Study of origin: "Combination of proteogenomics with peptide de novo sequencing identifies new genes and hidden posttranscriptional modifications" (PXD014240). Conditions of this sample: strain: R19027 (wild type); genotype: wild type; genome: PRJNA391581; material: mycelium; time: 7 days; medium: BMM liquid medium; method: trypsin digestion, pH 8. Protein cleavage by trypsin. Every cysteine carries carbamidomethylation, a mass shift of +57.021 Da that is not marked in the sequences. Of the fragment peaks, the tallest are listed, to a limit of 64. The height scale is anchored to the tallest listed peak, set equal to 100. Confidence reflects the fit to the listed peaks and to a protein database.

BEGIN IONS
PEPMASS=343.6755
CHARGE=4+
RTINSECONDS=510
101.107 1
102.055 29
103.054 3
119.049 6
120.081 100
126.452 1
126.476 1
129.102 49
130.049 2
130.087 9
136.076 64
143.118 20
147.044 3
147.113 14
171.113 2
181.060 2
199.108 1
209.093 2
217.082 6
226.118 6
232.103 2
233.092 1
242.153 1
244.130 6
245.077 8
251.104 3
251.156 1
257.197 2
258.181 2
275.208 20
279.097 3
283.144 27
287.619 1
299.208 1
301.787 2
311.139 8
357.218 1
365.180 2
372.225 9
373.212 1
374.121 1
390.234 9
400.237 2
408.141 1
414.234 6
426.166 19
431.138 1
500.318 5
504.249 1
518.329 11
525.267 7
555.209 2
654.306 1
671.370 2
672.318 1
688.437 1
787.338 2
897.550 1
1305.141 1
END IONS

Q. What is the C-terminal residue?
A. Lysine (K).

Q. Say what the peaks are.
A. immonium K (101.11), immonium E (102.06), immonium F (120.08), y1-H2O (129.10), y1-NH3 (130.09), immonium Y (136.08), internal GI-CO (143.12), y1 (147.11), internal GI (171.11), internal DE-CO (217.08), internal KD (244.13), internal DE (245.08), internal YD-CO (251.10), y4-NH3^2 (251.16), y2-H2O (257.20), y2-NH3 (258.18), y2 (275.21), internal YD (279.10), a2 (283.14), internal GIK (299.21), b2 (311.14), y3-H2O (372.23), y3-NH3 (373.21), internal DEE (374.12), y3 (390.23), y7-H2O^2 (400.24), internal YDE (408.14), internal GIKD (414.23), b3 (426.17), internal DEEG (431.14), y4-H2O (500.32), y4 (518.33), b4 (555.21), y6 (688.44)

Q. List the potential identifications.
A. FYDEEGIKDKK
Probability: 0.99

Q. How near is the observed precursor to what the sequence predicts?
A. Against the calculated m/z of 343.6752, the error is +0.8 ppm.

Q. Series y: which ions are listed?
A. y1, y2, y3, y4 and y6.

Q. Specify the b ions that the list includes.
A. b2, b3 and b4.